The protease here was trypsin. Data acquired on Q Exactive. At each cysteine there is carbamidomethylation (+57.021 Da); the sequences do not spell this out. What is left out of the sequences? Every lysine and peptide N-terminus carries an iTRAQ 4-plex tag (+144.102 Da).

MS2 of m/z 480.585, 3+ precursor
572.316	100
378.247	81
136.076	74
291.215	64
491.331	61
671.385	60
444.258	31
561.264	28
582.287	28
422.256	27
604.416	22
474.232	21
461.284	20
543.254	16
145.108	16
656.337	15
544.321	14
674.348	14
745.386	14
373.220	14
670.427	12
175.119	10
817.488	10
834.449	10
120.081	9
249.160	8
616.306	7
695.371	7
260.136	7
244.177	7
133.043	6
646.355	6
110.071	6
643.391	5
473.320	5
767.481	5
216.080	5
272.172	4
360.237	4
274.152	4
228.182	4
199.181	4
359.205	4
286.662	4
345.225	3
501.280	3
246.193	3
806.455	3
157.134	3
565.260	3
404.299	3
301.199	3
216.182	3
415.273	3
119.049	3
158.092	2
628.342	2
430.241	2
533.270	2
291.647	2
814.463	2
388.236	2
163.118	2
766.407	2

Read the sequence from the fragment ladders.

Charge 3+ and m/z 480.585 put the neutral mass of the precursor at 1438.733 Da.

Here is the y series, read from the C-terminus and starting from water plus a proton (19.018):
y1 291.215: +272.197 = K(+144.10)
y2 422.256: +131.041 = M
y3 582.287: +160.031 = C(+57.02)
y4 695.371: +113.084 = L/I
y5 766.407: +71.036 = A
From the end of the y ladder to the whole peptide (MH+): 673.33 = a gap of unknown composition

b series read N-terminus first; origin at a proton (1.007):
b1 260.136: +259.129 = D with the terminal +144.10
b2 359.205: +99.069 = V
b3 474.232: +115.027 = D
b4 561.264: +87.032 = S
b5 674.348: +113.084 = L/I
b6 745.386: +71.038 = A

The assignment is DVDSLALCMK, and calculation gives its mass as 1438.740 Da. Note that the steps do not separate L from I.

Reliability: near certain
Fragment annotation: {"133.043": "imm(C(cam))", "145.108": "cleaved tag", "260.136": "b1", "291.215": "y1", "291.647": "y3^2", "359.205": "b2", "422.256": "y2", "474.232": "b3", "533.270": "a4", "543.254": "b4-H2O", "561.264": "b4", "565.260": "y3-NH3", "582.287": "y3", "646.355": "a5", "656.337": "b5-H2O", "674.348": "b5", "695.371": "y4", "745.386": "b6", "766.407": "y5"}